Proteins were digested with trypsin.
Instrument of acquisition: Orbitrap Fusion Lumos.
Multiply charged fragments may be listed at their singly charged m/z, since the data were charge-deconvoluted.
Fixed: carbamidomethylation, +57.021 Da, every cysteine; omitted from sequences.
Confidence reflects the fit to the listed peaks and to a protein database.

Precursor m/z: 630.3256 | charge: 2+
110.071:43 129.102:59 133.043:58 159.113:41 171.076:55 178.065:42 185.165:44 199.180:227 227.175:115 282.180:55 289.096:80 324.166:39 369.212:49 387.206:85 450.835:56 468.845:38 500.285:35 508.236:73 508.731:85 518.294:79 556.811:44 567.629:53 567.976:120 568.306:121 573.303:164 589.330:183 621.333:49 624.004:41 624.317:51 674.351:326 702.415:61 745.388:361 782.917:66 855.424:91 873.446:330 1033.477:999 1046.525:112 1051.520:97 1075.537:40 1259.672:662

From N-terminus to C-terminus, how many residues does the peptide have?
11 residues.

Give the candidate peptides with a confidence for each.
LICQATGFSPR[Label:13C(6)15N(4)]
How sure: secure, 99%

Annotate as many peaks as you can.
y2+	282.180
y3+	369.212
y5+	573.303
y6+	674.351
y7+	745.388
y8+	873.446
y9+	1033.477
b2+	227.175
b3+	387.206
y9-H2O++	508.236
y9-NH3++	508.731
a2+	199.180
int CQ	289.096
C(cam) immonium	133.043

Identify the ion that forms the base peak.
m/z 1033.477 is due to y9+, that is, the last 9 residues (CQATGFSPR), charge 1+.

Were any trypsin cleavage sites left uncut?
Missed cleavages: none.

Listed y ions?
y2, y3, y5, y6, y7, y8 and y9.

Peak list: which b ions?
b2 and b3.